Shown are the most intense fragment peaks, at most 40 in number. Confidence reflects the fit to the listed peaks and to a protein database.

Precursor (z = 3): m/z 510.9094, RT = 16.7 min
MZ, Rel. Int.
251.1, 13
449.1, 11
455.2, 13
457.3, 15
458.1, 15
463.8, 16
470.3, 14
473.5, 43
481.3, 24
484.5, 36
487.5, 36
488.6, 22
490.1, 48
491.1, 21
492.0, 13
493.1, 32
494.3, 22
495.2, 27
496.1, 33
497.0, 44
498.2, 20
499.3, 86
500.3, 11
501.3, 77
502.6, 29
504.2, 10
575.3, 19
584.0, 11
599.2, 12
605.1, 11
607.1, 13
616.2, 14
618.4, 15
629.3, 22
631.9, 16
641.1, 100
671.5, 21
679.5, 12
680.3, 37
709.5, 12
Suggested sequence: IHMGNC[Carbamidomethyl]AENTAK[Carbamidomethyl]K (confidence 0.65); or IHMGNC[Carbamidomethyl]AENTAKK[Carbamidomethyl] (confidence 0.05)
Measured neutral mass: 1529.706 Da
Identified fragments for the first candidate:
mz,ion
504.2,y4
618.4,y5
490.1,y8(2+)
575.3,y10(2+)
641.1,y11(2+)
709.5,y12(2+)
473.5,y12(3+)
251.1,b2
457.3,b8(2+)

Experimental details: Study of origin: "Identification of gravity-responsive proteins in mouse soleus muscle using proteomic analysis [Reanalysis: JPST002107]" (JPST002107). The sample derives from Mus musculus. The sample was digested using trypsin. Fragmentation: CID; instrument: LTQ Orbitrap Elite. Fragment masses are of low resolution, good to about 0.5 m/z.